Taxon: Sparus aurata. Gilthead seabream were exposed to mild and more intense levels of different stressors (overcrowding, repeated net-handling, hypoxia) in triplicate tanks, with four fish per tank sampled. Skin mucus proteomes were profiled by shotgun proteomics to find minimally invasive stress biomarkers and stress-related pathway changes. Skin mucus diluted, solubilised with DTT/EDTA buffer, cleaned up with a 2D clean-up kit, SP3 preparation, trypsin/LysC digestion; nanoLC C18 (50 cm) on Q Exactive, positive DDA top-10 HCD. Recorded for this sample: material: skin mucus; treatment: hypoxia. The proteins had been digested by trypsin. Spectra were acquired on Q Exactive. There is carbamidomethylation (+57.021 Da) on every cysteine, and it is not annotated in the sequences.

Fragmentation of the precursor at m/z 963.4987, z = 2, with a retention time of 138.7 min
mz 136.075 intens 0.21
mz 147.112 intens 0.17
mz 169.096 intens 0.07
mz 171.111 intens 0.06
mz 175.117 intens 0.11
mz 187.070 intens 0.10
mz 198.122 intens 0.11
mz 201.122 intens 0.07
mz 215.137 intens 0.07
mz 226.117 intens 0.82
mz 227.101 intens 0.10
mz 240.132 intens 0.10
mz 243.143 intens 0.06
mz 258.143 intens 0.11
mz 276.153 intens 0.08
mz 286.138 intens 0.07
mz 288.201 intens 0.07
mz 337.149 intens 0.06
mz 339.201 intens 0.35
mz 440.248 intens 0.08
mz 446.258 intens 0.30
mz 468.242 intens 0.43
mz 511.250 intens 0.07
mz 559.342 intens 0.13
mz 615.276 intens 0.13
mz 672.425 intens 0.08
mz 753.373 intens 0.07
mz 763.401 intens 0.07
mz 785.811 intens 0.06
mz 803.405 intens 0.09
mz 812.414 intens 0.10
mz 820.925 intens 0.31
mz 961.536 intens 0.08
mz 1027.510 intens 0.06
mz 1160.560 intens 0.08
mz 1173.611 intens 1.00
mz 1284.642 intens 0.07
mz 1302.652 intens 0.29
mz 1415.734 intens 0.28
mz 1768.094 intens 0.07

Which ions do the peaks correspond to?
y1 at 147.112, int(IG) at 171.111, b2 at 187.070, int(PQ-28) at 198.122, int(PQ) at 226.117, int(EP) at 227.101, a3 at 258.143, y2 at 276.153, b3 at 286.138, int(PQL) at 339.201, y4 at 446.258, int(PQLE) at 468.242, b5 at 511.250, y5 at 559.342, int(PDSMAL) at 615.276, y6 at 672.425, b7 at 753.373, y14-18^2 at 763.401, y15-17^2 at 812.414, y15^2 at 820.925, y9 at 961.536, y11 at 1173.611, y12-18 at 1284.642, y12 at 1302.652, y13 at 1415.734

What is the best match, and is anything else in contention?
EGVPQLEPDSMALIGLEK, very high, 99%

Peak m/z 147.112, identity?
The m/z 147.112 peak is y1, meaning the last residue (K), charge 1+.

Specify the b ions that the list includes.
b2, b3, b5 and b7.